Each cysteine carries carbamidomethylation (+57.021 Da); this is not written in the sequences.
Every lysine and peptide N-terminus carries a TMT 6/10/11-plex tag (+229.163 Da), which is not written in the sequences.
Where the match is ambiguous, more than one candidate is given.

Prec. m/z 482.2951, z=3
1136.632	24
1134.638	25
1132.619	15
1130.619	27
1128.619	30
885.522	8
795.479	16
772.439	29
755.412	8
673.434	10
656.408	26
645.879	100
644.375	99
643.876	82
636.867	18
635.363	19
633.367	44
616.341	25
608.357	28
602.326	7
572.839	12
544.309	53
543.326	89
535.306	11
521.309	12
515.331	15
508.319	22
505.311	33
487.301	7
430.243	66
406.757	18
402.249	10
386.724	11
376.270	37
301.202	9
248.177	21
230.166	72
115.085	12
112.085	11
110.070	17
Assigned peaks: 112.085 = immonium R-NH3; 230.166 = intact tag; 301.202 = b1; 376.270 = y1; 386.724 = y4-NH3²⁺; 402.249 = a2; 406.757 = b5²⁺; 430.243 = b2; 487.301 = y2-H2O; 505.311 = y2; 508.319 = y6²⁺; 515.331 = a3; 535.306 = b7²⁺; 543.326 = b3; 572.839 = y7²⁺; 616.341 = y3-NH3; 633.367 = y3; 656.408 = b4; 772.439 = y4-NH3; 795.479 = b5-NH3; 885.522 = y5-NH3
Putative IDs:
1) AELIRQEK (99%)
Modified residues: only the fixed ones
Elemental formula: C58[13C]8H115N15[15N]2O18
Calculated mass: 1443.8815 Da
Precursor error: -12.5 ppm
Matched intensity: 48%
Bonds covered: 7 of 7
Species: Mus musculus
Order not shown by the fragments: none

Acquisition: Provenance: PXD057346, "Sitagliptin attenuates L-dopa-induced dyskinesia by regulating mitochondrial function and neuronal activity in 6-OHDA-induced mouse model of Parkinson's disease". The biological material was derived from Mus musculus. Recorded for this sample: run type: fraction series; material: striatum; mixed conditions: vehicle + L-dopa and sitagliptin + L-dopa; fraction: fraction 01. Protease: trypsin. Fragmentation was carried out by HCD, with Orbitrap Exploris 240 as the instrument.